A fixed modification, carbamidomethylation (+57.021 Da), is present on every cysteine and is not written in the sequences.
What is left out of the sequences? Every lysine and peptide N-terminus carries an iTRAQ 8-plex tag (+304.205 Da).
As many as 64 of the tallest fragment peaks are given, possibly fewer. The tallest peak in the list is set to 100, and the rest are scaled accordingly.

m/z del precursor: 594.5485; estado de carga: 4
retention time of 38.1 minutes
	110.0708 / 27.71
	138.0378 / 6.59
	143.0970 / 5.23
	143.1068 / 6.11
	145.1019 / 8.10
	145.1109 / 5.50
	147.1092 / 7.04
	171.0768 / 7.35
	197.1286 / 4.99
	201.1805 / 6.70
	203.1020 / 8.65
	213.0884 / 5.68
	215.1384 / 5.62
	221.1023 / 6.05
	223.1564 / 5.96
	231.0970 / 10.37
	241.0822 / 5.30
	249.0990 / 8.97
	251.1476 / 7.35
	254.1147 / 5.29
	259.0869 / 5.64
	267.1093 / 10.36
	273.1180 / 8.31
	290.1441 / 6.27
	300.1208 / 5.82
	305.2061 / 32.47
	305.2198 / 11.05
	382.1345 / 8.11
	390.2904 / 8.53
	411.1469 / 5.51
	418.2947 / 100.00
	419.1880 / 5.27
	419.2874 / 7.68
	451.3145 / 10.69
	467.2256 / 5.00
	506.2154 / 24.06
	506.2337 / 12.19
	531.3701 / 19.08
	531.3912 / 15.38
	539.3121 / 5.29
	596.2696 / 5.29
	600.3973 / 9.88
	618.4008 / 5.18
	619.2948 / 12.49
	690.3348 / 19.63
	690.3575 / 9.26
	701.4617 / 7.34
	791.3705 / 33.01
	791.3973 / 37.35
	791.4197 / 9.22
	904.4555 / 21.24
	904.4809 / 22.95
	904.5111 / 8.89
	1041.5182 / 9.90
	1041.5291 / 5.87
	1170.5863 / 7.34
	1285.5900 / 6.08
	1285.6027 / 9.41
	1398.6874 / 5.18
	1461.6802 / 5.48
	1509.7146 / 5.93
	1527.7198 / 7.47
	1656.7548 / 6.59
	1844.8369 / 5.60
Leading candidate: ILSTEEIDEHLTAISERD
Match confidence: firm, 99%
Modifications: only the fixed ones; Formula: C94[13C]7H167N26[15N]O38; Calculated monoisotopic mass: 2374.2171 Da; Cleavages seen: 16 of 17; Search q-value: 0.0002; Species: Arachis hypogaea; Order not fixed by the main ion series: R17-D18
Ion assignments: y2 +RD at 290.1441; y3 +E at 419.1880; y4 +S at 506.2154; y5 +I at 619.2948; y6 +A at 690.3348; y7 +T at 791.3973; y8 +L at 904.4809; y9 +H at 1041.5291; y10 +E at 1170.5863; y11 +D at 1285.6027; y12 +I at 1398.6874; y13 +E at 1527.7198; y14 +E at 1656.7548; y16 +ST at 1844.8369; b1 +I at 418.2947; b2 +L at 531.3912; b3 +S at 618.4008; y2-NH3 at 273.1180; y13-H2O at 1509.7146; b3-H2O at 600.3973; b4-H2O at 701.4617; a1 at 390.2904; int(LT-H2O) at 197.1286; int(TE-CO) at 203.1020; int(TE-H2O) at 213.0884; int(LT) at 215.1384; int(HL-CO) at 223.1564; int(TE) at 231.0970; int(EE-H2O) at 241.0822; int(EH-H2O) at 249.0990; int(HL) at 251.1476; int(EE) at 259.0869; int(EH) at 267.1093; int(DEH) at 382.1345; imm(H) at 110.0708; cleaved tag at 305.2061

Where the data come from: Species: Arachis hypogaea. The sample: run type: fraction series; material: shell; extract: high-pH reversed-phase peptide fraction; itraq channels: mixed treatment conditions. Proteolysis was carried out with trypsin. The mass spectrometer was TripleTOF 5600.